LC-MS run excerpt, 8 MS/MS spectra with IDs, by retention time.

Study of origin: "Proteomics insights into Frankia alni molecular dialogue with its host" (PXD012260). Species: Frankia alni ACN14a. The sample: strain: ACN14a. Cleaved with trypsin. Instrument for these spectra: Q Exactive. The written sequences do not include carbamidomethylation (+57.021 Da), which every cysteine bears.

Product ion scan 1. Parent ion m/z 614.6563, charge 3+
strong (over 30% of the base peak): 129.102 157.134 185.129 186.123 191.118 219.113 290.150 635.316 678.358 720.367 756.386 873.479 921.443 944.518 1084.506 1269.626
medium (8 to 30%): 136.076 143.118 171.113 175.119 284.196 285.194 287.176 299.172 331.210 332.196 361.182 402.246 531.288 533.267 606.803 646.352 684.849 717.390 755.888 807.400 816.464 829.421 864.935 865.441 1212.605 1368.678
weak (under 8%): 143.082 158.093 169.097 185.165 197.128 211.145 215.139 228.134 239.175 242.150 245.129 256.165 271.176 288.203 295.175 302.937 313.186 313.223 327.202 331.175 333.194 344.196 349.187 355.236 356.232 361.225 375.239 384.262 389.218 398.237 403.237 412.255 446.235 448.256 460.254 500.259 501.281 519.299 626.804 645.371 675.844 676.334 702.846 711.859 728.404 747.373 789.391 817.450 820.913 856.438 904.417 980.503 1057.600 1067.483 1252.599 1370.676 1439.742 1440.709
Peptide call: IAFAAVGKYNEFENLR
ID confidence: 0.99
Marked peaks: 136.08 -> imm Y | 143.08 -> AA internal | 143.12 -> AV-CO internal | 157.13 -> a2 | 158.09 -> y1-NH3 | 171.11 -> AV internal | 175.12 -> y1 | 185.13 -> b2 | 186.12 -> GK internal | 191.12 -> AF-CO internal | 219.11 -> AF internal | 228.13 -> NL internal | 242.15 -> AAV internal | 271.18 -> y2-NH3 | 285.19 -> VGK internal | 288.20 -> y2 | 290.15 -> AFA internal | 299.17 -> AAVG internal | 332.20 -> b3 | 349.19 -> GKY internal | 356.23 -> AVGK internal | 375.24 -> a4 | 389.22 -> FAAV internal | 402.25 -> y3 | 403.24 -> b4 | 448.26 -> VGKY internal | 531.29 -> y4 | 606.80 -> y9(2+) | 626.80 -> y10-NH3(2+) | 635.32 -> y10(2+) | 675.84 -> y11-H2O(2+) | 676.33 -> y11-NH3(2+) | 678.36 -> y5 | 684.85 -> y11(2+) | 711.86 -> b13-H2O(2+) | 720.37 -> y12(2+) | 747.37 -> y13-NH3(2+) | 755.89 -> y13(2+) | 756.39 -> y13(2+) iso1 | 789.39 -> y6-H2O | 807.40 -> y6 | 820.91 -> y14-NH3(2+) | 829.42 -> y14(2+) | 864.94 -> y15(2+) | 865.44 -> y15(2+) iso1 | 904.42 -> y7-NH3 | 921.44 -> y7 | 1067.48 -> y8-NH3 | 1084.51 -> y8 | 1212.61 -> y9 | 1252.60 -> y10-NH3 | 1269.63 -> y10 | 1440.71 -> b13

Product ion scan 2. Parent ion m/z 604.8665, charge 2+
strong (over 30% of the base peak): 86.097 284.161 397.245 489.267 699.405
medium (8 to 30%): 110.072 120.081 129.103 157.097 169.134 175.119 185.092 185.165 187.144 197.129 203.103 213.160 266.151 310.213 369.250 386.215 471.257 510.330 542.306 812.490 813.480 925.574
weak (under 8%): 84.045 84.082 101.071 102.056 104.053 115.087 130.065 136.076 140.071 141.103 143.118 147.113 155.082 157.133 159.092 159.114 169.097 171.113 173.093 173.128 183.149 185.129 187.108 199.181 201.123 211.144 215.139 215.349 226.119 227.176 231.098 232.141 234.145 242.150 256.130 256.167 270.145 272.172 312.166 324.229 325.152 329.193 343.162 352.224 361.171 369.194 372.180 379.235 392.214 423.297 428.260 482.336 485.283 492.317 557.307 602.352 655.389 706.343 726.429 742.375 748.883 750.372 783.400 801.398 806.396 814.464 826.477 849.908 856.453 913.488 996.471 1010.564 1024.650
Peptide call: SPVLLPIPGTSK
ID confidence: 0.99
Marked peaks: 84.08 -> imm K-NH3 | 86.10 -> imm L/I | 129.10 -> y1-H2O | 147.11 -> y1 | 155.08 -> PG internal | 157.10 -> a2 | 169.13 -> PV-CO internal | 183.15 -> LP-CO internal | 185.09 -> b2 | 185.17 -> VL-CO internal | 197.13 -> PV internal | 199.18 -> LL-CO internal | 211.14 -> LP internal | 213.16 -> VL internal | 227.18 -> LL internal | 234.15 -> y2 | 256.13 -> PGT internal | 256.17 -> a3 | 266.15 -> b3-H2O | 284.16 -> b3 | 310.21 -> PVL internal | 324.23 -> LLP internal | 343.16 -> PGTS internal | 369.25 -> a4 | 379.24 -> b4-H2O | 392.21 -> y4 | 397.25 -> b4 | 423.30 -> PVLL internal | 471.26 -> y5-H2O | 482.34 -> a5 | 489.27 -> y5 | 492.32 -> b5-H2O | 510.33 -> b5 | 602.35 -> y6 | 699.41 -> y7 | 812.49 -> y8 | 925.57 -> y9 | 1024.65 -> y10

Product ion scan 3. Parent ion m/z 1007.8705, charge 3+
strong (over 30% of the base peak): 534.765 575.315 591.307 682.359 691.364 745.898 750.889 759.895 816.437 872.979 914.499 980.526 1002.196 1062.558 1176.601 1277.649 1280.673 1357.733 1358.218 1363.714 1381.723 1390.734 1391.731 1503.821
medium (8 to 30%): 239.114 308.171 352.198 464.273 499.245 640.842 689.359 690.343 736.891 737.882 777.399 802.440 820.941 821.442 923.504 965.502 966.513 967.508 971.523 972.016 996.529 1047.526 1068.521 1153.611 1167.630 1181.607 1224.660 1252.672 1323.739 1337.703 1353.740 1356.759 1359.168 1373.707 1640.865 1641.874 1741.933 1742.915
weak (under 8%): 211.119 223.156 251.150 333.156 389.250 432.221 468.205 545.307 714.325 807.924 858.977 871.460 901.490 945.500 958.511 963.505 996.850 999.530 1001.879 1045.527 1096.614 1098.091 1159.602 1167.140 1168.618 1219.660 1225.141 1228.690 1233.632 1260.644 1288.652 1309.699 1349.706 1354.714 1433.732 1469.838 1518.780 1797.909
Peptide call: RLGHPSEYGALVTHILTNPYLNGETIR
ID confidence: 0.99
Marked peaks: 211.12 -> TH-CO internal | 223.16 -> HI-CO internal | 239.11 -> TH internal | 251.15 -> HI internal | 308.17 -> LGH internal | 352.20 -> THI internal | 389.25 -> y3 | 464.27 -> b4 | 499.25 -> b9(2+) | 534.77 -> b10(2+) | 575.32 -> y5 | 591.31 -> b11(2+) | 640.84 -> b12(2+) | 682.36 -> b13-H2O(2+) | 689.36 -> y6 | 691.36 -> b13(2+) | 750.89 -> b14-H2O(2+) | 759.90 -> b14(2+) | 777.40 -> b7 | 802.44 -> y7 | 807.92 -> b15-NH3(2+) | 816.44 -> b15(2+) | 820.94 -> y14(2+) | 821.44 -> y14(2+) iso1 | 871.46 -> y15(2+) | 872.98 -> b16(2+) | 914.50 -> b17-H2O(2+) | 923.50 -> b17(2+) | 965.50 -> y8 | 971.52 -> b18-H2O(2+) | 972.02 -> b18-NH3(2+) | 980.53 -> b18(2+) | 1002.20 -> precursor-NH3(3+) | 1045.53 -> y9-NH3 | 1062.56 -> y9 | 1068.52 -> b10 | 1153.61 -> a11 | 1176.60 -> y10 | 1181.61 -> b11 | 1252.67 -> a12 | 1277.65 -> y11 | 1280.67 -> b12 | 1363.71 -> b13-H2O | 1373.71 -> y12-NH3 | 1381.72 -> b13 | 1390.73 -> y12 | 1391.73 -> y12 iso1 | 1503.82 -> y13 | 1518.78 -> b14 | 1640.87 -> y14 | 1641.87 -> y14 iso1 | 1741.93 -> y15

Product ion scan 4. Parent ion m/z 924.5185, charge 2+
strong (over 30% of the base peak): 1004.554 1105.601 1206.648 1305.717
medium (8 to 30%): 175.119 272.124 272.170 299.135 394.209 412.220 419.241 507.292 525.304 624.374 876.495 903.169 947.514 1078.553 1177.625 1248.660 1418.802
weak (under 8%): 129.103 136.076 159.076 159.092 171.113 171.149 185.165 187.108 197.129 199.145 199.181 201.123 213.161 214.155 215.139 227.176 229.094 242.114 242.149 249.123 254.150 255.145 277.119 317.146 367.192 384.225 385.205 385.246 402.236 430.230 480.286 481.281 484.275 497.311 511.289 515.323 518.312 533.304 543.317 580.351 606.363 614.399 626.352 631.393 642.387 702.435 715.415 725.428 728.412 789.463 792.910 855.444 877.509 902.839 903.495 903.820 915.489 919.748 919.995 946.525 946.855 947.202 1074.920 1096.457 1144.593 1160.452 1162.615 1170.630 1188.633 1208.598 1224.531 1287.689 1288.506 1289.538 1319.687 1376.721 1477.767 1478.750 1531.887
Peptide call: GTGTLLVTTGASSALVFPR
ID confidence: 0.99
Marked peaks: 159.08 -> b2 | 175.12 -> y1 | 185.17 -> LV-CO internal | 197.13 -> TL-H2O internal | 199.18 -> LL-CO internal | 201.12 -> VT internal | 213.16 -> LV internal | 215.14 -> TL internal | 227.18 -> LL internal | 255.15 -> y2-NH3 | 272.17 -> y2 | 299.14 -> b4-H2O | 317.15 -> b4 | 385.25 -> GTLL internal | 402.24 -> a5 | 412.22 -> b5-H2O | 419.24 -> y3 | 430.23 -> b5 | 515.32 -> a6 | 518.31 -> y4 | 525.30 -> b6-H2O | 543.32 -> b6 | 624.37 -> b7-H2O | 631.39 -> y5 | 642.39 -> b7 | 702.44 -> y6 | 789.46 -> y7 | 876.50 -> y8 | 1004.55 -> y10 | 1105.60 -> y11 | 1188.63 -> y12-H2O | 1206.65 -> y12 | 1305.72 -> y13 | 1418.80 -> y14 | 1531.89 -> y15
Likely interfering peptide: GVDVTGAAVEYAGEGLLAR, 2+, precursor 924.48. Ions: 272.12 -> b3 | 715.42 -> y7 | 1078.55 -> y10 | 1177.63 -> y11 | 1248.66 -> y12 | 1376.72 -> y14 | 1477.77 -> y15

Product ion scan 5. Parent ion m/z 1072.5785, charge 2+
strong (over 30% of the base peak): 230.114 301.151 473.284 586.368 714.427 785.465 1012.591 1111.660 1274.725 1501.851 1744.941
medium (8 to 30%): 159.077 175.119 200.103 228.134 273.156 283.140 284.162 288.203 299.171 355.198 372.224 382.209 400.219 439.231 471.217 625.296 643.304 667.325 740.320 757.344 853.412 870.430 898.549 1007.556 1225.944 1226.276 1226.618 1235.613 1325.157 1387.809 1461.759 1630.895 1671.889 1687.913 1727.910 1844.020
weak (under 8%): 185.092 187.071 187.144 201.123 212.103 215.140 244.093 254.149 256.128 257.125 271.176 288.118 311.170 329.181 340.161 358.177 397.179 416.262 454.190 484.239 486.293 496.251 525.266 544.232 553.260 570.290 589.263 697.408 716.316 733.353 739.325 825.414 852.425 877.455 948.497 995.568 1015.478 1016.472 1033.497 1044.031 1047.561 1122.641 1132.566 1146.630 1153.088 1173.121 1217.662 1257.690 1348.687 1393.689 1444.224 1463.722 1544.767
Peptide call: TGAAVGGENLYVNLAQIGQIR
ID confidence: 0.99
Marked peaks: 159.08 -> b2 | 175.12 -> y1 | 187.07 -> GE internal | 200.10 -> AQ internal | 212.10 -> b3-H2O | 228.13 -> NL internal | 230.11 -> b3 | 244.09 -> EN internal | 271.18 -> y2-NH3 | 273.16 -> a4 | 283.14 -> b4-H2O | 288.20 -> y2 | 299.17 -> NLA internal | 301.15 -> b4 | 372.22 -> a5 | 382.21 -> b5-H2O | 400.22 -> b5 | 416.26 -> y3 | 439.23 -> b6-H2O | 473.28 -> y4 | 496.25 -> b7-H2O | 586.37 -> y5 | 625.30 -> b8-H2O | 643.30 -> b8 | 714.43 -> y6 | 740.32 -> b9-NH3 | 757.34 -> b9 | 785.47 -> y7 | 852.43 -> b10-H2O | 853.41 -> b10-NH3 | 870.43 -> b10 | 898.55 -> y8 | 995.57 -> y9-NH3 | 1012.59 -> y9 | 1015.48 -> b11-H2O | 1016.47 -> b11-NH3 | 1033.50 -> b11 | 1111.66 -> y10 | 1132.57 -> b12 | 1257.69 -> y11-NH3 | 1274.73 -> y11 | 1387.81 -> y12 | 1501.85 -> y13 | 1630.90 -> y14 | 1687.91 -> y15 | 1727.91 -> y16-NH3 | 1744.94 -> y16 | 1844.02 -> y17

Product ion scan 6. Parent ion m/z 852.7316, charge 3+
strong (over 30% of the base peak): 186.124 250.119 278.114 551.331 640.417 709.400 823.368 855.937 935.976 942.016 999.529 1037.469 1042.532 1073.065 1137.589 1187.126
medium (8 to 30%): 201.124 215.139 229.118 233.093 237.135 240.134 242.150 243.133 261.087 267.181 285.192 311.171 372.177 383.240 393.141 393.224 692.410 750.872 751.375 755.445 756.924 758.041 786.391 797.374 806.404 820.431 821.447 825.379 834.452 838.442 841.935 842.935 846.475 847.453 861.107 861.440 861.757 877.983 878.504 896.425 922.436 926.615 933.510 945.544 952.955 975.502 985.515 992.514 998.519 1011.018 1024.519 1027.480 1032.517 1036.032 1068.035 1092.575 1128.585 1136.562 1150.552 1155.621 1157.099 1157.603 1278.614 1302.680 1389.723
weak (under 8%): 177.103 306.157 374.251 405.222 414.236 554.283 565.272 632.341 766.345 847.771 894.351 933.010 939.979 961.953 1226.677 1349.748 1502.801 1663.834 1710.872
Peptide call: NYDLEQMCLSFIGFEGTPAHVK
ID confidence: 0.99
Marked peaks: 250.12 -> a2 | 261.09 -> b2-NH3 | 278.11 -> b2 | 306.16 -> PAH internal | 383.24 -> y3 | 393.14 -> b3 | 405.22 -> PAHV internal | 551.33 -> y5 | 709.40 -> y7 | 820.43 -> y8-H2O | 838.44 -> y8 | 952.96 -> y17-NH3(2+) | 985.52 -> y9 | 1024.52 -> y10-H2O | 1042.53 -> y10 | 1155.62 -> y11 | 1302.68 -> y12 | 1389.72 -> y13 | 1502.80 -> y14

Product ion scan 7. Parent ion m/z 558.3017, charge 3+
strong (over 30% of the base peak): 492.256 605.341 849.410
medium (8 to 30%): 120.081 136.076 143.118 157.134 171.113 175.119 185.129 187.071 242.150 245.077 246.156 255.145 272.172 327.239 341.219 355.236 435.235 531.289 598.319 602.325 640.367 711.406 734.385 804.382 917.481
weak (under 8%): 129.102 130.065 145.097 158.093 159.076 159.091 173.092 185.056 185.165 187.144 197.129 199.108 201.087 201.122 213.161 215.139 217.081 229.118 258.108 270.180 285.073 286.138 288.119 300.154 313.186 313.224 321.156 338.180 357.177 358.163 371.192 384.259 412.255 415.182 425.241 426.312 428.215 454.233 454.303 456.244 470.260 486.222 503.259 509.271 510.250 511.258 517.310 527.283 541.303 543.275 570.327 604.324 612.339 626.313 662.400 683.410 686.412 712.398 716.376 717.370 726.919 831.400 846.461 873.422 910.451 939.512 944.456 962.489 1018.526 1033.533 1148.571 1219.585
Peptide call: IAGIVADALDELGYPR
ID confidence: 0.99
Marked peaks: 136.08 -> imm Y | 143.12 -> GI-CO internal | 157.13 -> a2 | 158.09 -> y1-NH3 | 159.08 -> AD-CO internal | 171.11 -> GI internal | 175.12 -> y1 | 185.13 -> b2 | 185.17 -> IV-CO internal | 187.07 -> AD internal | 201.12 -> LD-CO internal | 213.16 -> IV internal | 217.08 -> DE-CO internal | 229.12 -> LD internal | 242.15 -> b3 | 245.08 -> DE internal | 255.15 -> y2-NH3 | 258.11 -> ADA internal | 270.18 -> GIV internal | 272.17 -> y2 | 286.14 -> VAD internal | 300.15 -> DAL internal | 327.24 -> a4 | 341.22 -> AGIV internal | 355.24 -> b4 | 357.18 -> VADA internal | 358.16 -> LDE internal | 371.19 -> ADAL internal | 415.18 -> DALD internal | 435.24 -> y3 | 454.30 -> b5 | 492.26 -> y4 | 605.34 -> y5 | 640.37 -> b7 | 683.41 -> a8 | 711.41 -> b8 | 716.38 -> y13(2+) | 734.39 -> y6 | 831.40 -> y7-H2O | 849.41 -> y7 | 939.51 -> b10 | 962.49 -> y8 | 1033.53 -> y9 | 1219.59 -> y11

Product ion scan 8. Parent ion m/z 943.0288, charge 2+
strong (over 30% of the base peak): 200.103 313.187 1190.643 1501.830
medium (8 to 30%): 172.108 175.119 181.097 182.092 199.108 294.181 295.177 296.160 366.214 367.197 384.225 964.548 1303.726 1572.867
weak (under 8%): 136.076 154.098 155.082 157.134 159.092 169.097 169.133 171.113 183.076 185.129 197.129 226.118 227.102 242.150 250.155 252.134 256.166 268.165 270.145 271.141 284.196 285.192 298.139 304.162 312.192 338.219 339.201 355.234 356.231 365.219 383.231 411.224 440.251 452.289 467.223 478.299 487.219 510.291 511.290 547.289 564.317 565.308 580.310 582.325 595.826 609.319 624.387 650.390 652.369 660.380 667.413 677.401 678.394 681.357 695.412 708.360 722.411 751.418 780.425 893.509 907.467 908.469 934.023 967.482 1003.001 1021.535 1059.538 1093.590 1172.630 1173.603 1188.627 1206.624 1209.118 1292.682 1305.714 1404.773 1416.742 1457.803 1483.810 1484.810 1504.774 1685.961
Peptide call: QALAPTLPEALVTLYER
ID confidence: 0.99
Marked peaks: 136.08 -> imm Y | 157.13 -> AL-CO internal | 169.10 -> AP internal | 171.11 -> PT-CO internal | 172.11 -> a2 | 175.12 -> y1 | 181.10 -> PT-H2O internal | 182.09 -> b2-H2O | 183.08 -> b2-NH3 | 185.13 -> AL internal | 199.11 -> PT internal | 200.10 -> b2 | 227.10 -> PE internal | 252.13 -> APT-H2O internal | 256.17 -> ALA internal | 270.15 -> APT internal | 284.20 -> ALV internal | 285.19 -> a3 | 294.18 -> PTL-H2O internal | 295.18 -> b3-H2O | 296.16 -> b3-NH3 | 298.14 -> PEA internal | 304.16 -> y2 | 312.19 -> PTL internal | 313.19 -> b3 | 356.23 -> a4 | 366.21 -> b4-H2O | 367.20 -> b4-NH3 | 383.23 -> LAPT internal | 384.23 -> b4 | 411.22 -> LPEA internal | 467.22 -> y3 | 510.29 -> PEALV internal | 564.32 -> b6-H2O | 580.31 -> y4 | 582.33 -> b6 | 595.83 -> y10(2+) | 652.37 -> y11(2+) | 667.41 -> a7 | 677.40 -> b7-H2O | 681.36 -> y5 | 695.41 -> b7 | 751.42 -> y13(2+) | 780.43 -> y6 | 893.51 -> y7 | 934.02 -> precursor-H2O(2+) | 964.55 -> y8 | 1093.59 -> y9 | 1172.63 -> y10-H2O | 1190.64 -> y10 | 1303.73 -> y11 | 1404.77 -> y12 | 1483.81 -> y13-H2O | 1484.81 -> y13-NH3 | 1501.83 -> y13 | 1572.87 -> y14 | 1685.96 -> y15